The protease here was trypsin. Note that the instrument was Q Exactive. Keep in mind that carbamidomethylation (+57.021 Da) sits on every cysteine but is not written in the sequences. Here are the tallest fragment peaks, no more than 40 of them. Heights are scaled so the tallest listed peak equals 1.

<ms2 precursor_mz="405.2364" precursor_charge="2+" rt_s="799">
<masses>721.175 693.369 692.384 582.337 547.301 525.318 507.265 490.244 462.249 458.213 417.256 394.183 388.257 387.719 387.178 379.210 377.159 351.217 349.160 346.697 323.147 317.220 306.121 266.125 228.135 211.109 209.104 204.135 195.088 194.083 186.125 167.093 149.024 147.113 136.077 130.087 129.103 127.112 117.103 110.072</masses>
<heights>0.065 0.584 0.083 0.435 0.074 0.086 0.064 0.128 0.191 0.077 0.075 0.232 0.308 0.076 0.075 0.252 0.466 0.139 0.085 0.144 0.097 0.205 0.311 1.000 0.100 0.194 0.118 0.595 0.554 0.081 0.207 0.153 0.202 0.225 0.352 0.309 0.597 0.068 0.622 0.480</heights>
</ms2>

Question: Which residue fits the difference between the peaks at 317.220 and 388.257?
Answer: The match is alanine (A): gap 71.037, residue mass 71.037.

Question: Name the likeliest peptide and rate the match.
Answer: VQGHAIGK, 0.99

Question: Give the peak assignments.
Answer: 110.072 is immonium H, 129.103 is y1-H2O, 130.087 is y1-NH3, 147.113 is y1, 186.125 is y2-H2O, 204.135 is y2, 211.109 is b2-NH3, 228.135 is b2, 266.125 is int. GHA, 317.220 is y3, 323.147 is int. QGH, 379.210 is int. GHAI, 388.257 is y4, 394.183 is int. QGHA, 525.318 is y5, 582.337 is y6, 693.369 is y7-NH3

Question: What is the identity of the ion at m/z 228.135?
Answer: The ion b2 gives the peak at m/z 228.135; it corresponds to the first 2 residues (VQ), charge 1+.